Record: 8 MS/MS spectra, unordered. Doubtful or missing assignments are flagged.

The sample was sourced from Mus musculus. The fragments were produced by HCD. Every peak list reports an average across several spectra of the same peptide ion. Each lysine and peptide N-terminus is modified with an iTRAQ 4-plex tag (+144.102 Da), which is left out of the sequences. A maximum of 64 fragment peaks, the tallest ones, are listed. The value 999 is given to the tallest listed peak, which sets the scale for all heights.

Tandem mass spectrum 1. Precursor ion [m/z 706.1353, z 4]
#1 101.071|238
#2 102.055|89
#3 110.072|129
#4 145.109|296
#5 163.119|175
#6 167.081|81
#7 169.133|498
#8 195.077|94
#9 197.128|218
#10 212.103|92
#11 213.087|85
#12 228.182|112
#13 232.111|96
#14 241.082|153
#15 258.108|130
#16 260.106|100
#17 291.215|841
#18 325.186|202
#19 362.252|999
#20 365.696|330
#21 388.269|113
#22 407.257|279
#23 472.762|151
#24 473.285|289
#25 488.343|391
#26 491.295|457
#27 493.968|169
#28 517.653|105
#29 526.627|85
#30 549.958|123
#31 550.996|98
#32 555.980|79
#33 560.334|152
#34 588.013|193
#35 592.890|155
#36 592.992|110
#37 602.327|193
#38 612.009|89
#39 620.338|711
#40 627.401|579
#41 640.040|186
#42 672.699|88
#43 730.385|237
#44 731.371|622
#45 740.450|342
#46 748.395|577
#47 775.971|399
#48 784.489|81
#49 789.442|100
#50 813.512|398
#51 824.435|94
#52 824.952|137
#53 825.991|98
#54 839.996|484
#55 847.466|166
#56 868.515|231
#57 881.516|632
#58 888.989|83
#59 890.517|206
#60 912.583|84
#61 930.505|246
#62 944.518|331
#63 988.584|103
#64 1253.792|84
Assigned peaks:
101.071  imm Q
102.055  imm E
145.109  tag ion
169.133  internal-PV-CO
197.128  internal-PV
258.108  internal-QE
291.215  y1
325.186  internal-PVQ
362.252  y2
365.696  y5-H2O 2+
407.257  b5 2+
472.762  y7 2+
473.285  y3-H2O
488.343  b2
491.295  y3
526.627  b10 3+
592.890  b7 2+
592.992  b12 3+
602.327  y4-H2O
620.338  y4
627.401  b8-H3PO4 2+
730.385  y5-H2O
731.371  y5-NH3
740.450  b10-H3PO4 2+
748.395  y5
775.971  b11-H3PO4 2+
789.442  b10 2+
813.512  b5
824.952  b11 2+
839.996  b12-H3PO4 2+
847.466  y6
888.989  b12 2+
890.517  b13-H3PO4 2+
912.583  b6
930.505  b13-H2O 2+
944.518  y7
988.584  b15-H3PO4 2+
1253.792  b8-H3PO4
Likeliest peptide: AKPLDVKS(+79.97)PEAQTPVQEEAK
Confidence: very strong
Theoretical neutral mass: 2820.5121 Da
Source protein: Neurofilament heavy polypeptide (Nefh, P19246)

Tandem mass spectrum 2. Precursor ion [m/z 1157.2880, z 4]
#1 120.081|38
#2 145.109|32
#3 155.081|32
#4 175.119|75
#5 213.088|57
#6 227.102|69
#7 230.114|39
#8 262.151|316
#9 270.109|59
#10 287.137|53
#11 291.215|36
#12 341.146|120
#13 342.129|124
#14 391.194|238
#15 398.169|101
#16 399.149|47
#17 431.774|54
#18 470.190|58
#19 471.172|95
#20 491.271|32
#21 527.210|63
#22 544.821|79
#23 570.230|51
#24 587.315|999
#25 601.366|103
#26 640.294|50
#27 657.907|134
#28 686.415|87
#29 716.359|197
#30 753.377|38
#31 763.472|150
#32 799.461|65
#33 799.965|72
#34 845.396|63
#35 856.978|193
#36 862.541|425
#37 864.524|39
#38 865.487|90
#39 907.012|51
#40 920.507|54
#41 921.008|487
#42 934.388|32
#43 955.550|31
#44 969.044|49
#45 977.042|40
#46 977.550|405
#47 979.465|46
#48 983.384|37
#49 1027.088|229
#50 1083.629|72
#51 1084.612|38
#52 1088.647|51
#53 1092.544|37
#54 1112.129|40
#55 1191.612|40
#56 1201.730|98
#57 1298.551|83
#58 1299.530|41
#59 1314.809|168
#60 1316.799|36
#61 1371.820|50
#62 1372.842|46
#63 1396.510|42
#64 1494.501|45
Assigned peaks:
120.081  imm F
145.109  tag ion
155.081  internal-GP
175.119  y1
213.088  internal-PD
227.102  internal-PE
262.151  y2
270.109  internal-GPD
341.146  internal-PDQ
342.129  internal-PED
391.194  y3
398.169  internal-GPDQ
399.149  internal-GPED
431.774  b5 2+
470.190  internal-PEDQ
471.172  internal-PEDE
491.271  b3
544.821  b7 2+
587.315  y5
601.366  b8 2+
657.907  b9 2+
686.415  b10 2+
716.359  y6
763.472  b4
799.461  b12 2+
799.965  b12 2+ isotope
845.396  y7
856.978  b13 2+
862.541  b5
921.008  b14 2+
969.044  b15-NH3 2+
977.550  b15 2+
983.384  y17-H3PO4 2+
1027.088  b16 2+
1083.629  b17 2+
1088.647  b7
1112.129  b18 2+
1201.730  b8
1314.809  b9
1371.820  b10
1372.842  b10 isotope
1396.510  y12-H3PO4
1494.501  y12
Likeliest peptide: AFQKVPELLGPEDQLVLGPDQPEDEVGES(+79.97)S(+79.97)EEEPVESR
Confidence: very strong
Theoretical neutral mass: 4625.1231 Da
Source protein: Caveolae-associated protein 3 (Cavin3, Q91VJ2)

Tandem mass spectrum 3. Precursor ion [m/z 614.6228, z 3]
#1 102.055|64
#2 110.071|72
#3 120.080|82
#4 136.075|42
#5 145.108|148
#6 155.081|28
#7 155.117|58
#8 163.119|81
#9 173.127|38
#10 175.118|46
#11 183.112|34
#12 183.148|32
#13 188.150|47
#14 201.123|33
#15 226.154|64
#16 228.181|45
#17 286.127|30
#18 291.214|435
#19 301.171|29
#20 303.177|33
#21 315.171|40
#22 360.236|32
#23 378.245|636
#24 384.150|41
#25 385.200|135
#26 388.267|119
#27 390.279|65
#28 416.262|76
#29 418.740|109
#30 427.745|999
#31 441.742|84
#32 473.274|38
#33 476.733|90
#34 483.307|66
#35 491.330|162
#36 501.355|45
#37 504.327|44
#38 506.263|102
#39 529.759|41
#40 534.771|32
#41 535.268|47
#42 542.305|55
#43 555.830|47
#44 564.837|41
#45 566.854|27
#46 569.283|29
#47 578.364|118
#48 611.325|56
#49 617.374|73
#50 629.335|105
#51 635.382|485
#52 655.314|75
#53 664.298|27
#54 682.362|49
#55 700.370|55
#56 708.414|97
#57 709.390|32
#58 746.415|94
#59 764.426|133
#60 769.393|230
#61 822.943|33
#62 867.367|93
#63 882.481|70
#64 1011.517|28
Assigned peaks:
102.055  imm E
145.108  tag ion
173.127  internal-SL-CO
183.112  internal-SL-H2O
188.150  a1
201.123  internal-SL
291.214  y1
303.177  b2
360.236  y2-H2O
378.245  y2
388.267  a3
416.262  b3
491.330  y3
542.305  b5-H3PO4
578.364  y4
617.374  y5-H2O
629.335  b6-H3PO4
635.382  y5
700.370  b7-H3PO4
746.415  y6-H2O
764.426  y6
867.367  b8-H3PO4
Likeliest peptide: ASLGS(+79.97)SAS(+79.97)LEGSLSK
Confidence: moderate
Runners-up: ASLGSS(+79.97)AS(+79.97)LEGSLSK [very weak]

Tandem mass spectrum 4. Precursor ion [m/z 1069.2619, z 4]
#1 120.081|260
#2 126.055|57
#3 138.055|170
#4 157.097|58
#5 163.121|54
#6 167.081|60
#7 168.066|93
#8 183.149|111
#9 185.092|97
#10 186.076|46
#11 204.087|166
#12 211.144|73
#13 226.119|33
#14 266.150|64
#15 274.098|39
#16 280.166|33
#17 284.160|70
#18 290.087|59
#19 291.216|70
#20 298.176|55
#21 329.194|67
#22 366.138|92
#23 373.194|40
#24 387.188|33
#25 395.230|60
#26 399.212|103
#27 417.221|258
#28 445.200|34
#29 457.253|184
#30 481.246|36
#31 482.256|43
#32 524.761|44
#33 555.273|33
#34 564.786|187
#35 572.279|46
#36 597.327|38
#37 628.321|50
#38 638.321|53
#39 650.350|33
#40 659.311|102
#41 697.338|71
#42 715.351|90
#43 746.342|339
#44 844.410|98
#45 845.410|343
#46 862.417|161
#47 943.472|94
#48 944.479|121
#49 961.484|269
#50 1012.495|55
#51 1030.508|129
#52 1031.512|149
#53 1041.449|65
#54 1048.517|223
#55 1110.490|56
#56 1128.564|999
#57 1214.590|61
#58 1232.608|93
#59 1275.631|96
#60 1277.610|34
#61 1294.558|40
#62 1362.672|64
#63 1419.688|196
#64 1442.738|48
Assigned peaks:
120.081  imm F
157.097  internal-VG
167.081  internal-SP-H2O
183.149  internal-PL-CO
185.092  internal-SP
211.144  internal-PL
266.150  internal-VSP-H2O
280.166  internal-SPL-H2O
284.160  internal-VSP
298.176  internal-SPL
329.194  y3
387.188  internal-LSAD
395.230  internal-PSPL
399.212  b3-H2O
417.221  b3
457.253  y4
482.256  internal-PSPLS
564.786  y11 2+
572.279  y5
597.327  internal-PILSAD
628.321  b6
638.321  y12 2+
659.311  y6
697.338  b7-H2O
715.351  b7
746.342  y7
844.410  b8-H2O
845.410  y8
862.417  b8
943.472  b9-H2O
944.479  y9
961.484  b9
1030.508  b10-H2O
1031.512  y10
1048.517  b10
1128.564  y11
1214.590  b12-H2O
1232.608  b12
1275.631  y12
1362.672  y13
1419.688  y14
1442.738  b14
Likeliest peptide: NGTPGGSFVSPSPLSTSS(+79.97)PILSADSTSVGSFPSVVSSDQGPR
Confidence: very weak
Runners-up: NGTPGGSFVSPSPLSTSSPILSADS(+79.97)TSVGSFPSVVSSDQGPR [very weak]; NGTPGGSFVSPSPLSTSSPILS(+79.97)ADSTSVGSFPSVVSSDQGPR [very weak]; NGTPGGSFVSPSPLSTS(+79.97)SPILSADSTSVGSFPSVVSSDQGPR [very weak]

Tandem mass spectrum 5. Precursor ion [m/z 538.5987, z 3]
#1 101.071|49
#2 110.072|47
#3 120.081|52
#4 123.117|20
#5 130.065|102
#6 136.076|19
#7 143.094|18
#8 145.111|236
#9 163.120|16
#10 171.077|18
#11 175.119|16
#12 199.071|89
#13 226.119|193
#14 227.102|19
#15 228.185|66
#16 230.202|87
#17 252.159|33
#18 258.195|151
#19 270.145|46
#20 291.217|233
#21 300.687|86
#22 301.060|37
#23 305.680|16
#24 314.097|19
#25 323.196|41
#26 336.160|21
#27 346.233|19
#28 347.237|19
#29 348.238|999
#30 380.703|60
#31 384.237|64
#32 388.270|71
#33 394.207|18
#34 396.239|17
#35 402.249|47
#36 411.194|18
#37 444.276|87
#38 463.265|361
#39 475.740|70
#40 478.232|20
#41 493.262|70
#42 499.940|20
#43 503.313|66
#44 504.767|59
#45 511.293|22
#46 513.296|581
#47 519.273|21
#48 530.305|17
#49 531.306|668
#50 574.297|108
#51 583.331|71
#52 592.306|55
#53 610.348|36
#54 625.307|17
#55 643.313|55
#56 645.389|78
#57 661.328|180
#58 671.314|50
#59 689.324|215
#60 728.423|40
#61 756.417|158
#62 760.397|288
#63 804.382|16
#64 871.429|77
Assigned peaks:
101.071  imm Q
145.111  tag ion
226.119  internal-PQ
230.202  a1
258.195  b1
291.217  y1
348.238  y2
380.703  y6-H3PO4 2+
444.276  b2
463.265  y3
493.262  y8-H3PO4 2+
503.313  a3
513.296  b3-H2O
531.306  b3
574.297  y4-H2O
592.306  y4
610.348  b4-H2O
661.328  y5-H3PO4
728.423  a5
756.417  b5
760.397  y6-H3PO4
Likeliest peptide: LWSPQVS(+79.97)EDGK
Confidence: very strong
Theoretical neutral mass: 1612.7742 Da
Source protein: PDZ and LIM domain protein 3 (Pdlim3, O70209)

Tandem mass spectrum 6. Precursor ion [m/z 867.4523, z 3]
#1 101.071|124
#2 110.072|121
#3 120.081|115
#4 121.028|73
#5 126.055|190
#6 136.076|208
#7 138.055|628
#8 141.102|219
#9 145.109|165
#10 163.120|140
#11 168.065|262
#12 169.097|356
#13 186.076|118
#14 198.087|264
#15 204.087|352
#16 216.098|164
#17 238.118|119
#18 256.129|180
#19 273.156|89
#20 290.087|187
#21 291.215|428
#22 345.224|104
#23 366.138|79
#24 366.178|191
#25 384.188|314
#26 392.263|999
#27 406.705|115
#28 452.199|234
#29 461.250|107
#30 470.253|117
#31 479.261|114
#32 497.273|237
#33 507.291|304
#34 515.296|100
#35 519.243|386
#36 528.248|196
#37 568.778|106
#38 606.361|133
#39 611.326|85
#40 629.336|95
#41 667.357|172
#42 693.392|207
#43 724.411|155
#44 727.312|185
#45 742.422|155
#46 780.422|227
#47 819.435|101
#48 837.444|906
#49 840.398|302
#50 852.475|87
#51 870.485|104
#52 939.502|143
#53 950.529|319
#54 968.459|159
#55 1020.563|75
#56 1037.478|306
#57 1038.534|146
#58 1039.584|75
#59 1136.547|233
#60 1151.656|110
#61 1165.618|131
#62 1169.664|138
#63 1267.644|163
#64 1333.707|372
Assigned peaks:
101.071  imm Q
141.102  internal-PA-CO
145.109  tag ion
169.097  internal-PA
198.087  internal-QS-H2O
216.098  internal-QS
238.118  internal-PAS-H2O
256.129  internal-PAS
291.215  y1
345.224  b2
384.188  internal-PASQ
392.263  y2
497.273  internal-PASQL
507.291  y3
515.296  b4-H3PO4
606.361  y4
629.336  b6-H3PO4
667.357  y12 2+
693.392  y5
727.312  b6
742.422  b7-H3PO4
780.422  y6
819.435  y7-H2O
837.444  y7
840.398  b7
870.485  b8-H3PO4
950.529  y8
968.459  b8
1037.478  b9-H2O
1136.547  b10-H2O
1165.618  y10
1169.664  b11-H3PO4
1267.644  b11
1333.707  y12
Likeliest peptide: TVTS(+79.97)GGIQSVLPASQLGSSVDTK
Confidence: moderate
Runners-up: TVT(+79.97)SGGIQSVLPASQLGSSVDTK [very weak]
Source protein: Rab11 family-interacting protein 5 (Rab11fip5, Q8R361)

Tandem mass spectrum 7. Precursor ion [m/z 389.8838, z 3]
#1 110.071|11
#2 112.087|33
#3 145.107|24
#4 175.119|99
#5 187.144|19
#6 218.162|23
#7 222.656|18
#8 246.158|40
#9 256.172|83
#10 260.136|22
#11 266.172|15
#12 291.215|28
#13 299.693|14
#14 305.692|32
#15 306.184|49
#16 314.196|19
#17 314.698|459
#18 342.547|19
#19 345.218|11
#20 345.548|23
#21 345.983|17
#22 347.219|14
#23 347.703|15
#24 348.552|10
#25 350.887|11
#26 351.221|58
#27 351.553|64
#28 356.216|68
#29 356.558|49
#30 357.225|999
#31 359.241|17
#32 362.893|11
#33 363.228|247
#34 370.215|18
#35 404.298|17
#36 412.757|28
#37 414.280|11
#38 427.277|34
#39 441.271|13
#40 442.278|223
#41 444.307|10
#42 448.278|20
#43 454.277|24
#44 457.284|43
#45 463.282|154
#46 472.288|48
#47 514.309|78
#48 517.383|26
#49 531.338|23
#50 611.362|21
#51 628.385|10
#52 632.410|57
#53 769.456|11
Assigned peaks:
112.087  imm R-NH3
145.107  tag ion
175.119  y1
218.162  a1
222.656  y3 2+
246.158  b1
266.172  y4 2+
305.692  y5-H2O 2+
306.184  y5-NH3 2+
314.196  y2-NH3
314.698  y5 2+
356.216  y6-H3PO4 2+
357.225  parent-H3PO4 3+
359.241  b2
412.757  y7-H3PO4 2+
427.277  y3-NH3
442.278  b3-H3PO4
444.307  y3
448.278  b7-H3PO4 2+
454.277  internal-PSLR
514.309  y4-NH3
531.338  y4
611.362  y5-NH3
628.385  y5
Likeliest peptide: TLT(+79.97)PSLRR
Confidence: very strong
Theoretical neutral mass: 1166.6295 Da
Source protein: Zinc finger CCCH domain-containing protein 13 (Zc3h13, E9Q784)

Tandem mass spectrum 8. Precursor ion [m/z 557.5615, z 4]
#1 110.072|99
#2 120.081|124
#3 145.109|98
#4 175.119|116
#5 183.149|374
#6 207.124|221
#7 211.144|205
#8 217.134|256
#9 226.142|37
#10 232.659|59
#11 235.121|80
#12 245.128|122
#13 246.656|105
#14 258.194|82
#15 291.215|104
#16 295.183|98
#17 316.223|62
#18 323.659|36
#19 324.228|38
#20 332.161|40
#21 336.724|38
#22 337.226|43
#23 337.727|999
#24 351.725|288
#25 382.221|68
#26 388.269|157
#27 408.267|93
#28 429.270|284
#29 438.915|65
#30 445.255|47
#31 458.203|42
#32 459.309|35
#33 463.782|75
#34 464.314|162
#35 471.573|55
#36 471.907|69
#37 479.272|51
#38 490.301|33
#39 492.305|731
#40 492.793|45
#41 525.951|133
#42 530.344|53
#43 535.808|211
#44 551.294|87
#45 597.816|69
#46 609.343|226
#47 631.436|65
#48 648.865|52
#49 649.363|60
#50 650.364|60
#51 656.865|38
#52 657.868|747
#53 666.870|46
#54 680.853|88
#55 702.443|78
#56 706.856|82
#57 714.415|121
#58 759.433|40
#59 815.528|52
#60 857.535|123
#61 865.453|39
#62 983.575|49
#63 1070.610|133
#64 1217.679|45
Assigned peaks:
110.072  imm H
120.081  imm F
145.109  tag ion
175.119  y1
183.149  internal-PI-CO
207.124  internal-PH-CO
211.144  internal-PI
217.134  internal-PF-CO
235.121  internal-PH
245.128  internal-PF
246.656  b3 2+
258.194  b1
295.183  b4 2+
316.223  y4 2+
324.228  internal-PIL
332.161  internal-PFS
351.725  b5 2+
408.267  b6 2+
429.270  y6 2+
445.255  internal-PHPI
463.782  y7-H3PO4 2+
464.314  a3
471.573  y11 3+
471.907  y11 3+ isotope
492.305  b3
535.808  y9-H3PO4 2+
609.343  y10-H3PO4 2+
631.436  y4
657.868  y11-H3PO4 2+
702.443  b5
706.856  y11 2+
714.415  y12-H3PO4 2+
815.528  b6
857.535  y6
983.575  y8-H3PO4
1070.610  y9-H3PO4
1217.679  y10-H3PO4
Likeliest peptide: LPHPILPFSGS(+79.97)PEALKR
Confidence: strong
Theoretical neutral mass: 2226.2170 Da
Source protein: FYVE, RhoGEF and PH domain-containing protein 6 (Fgd6, Q69ZL1)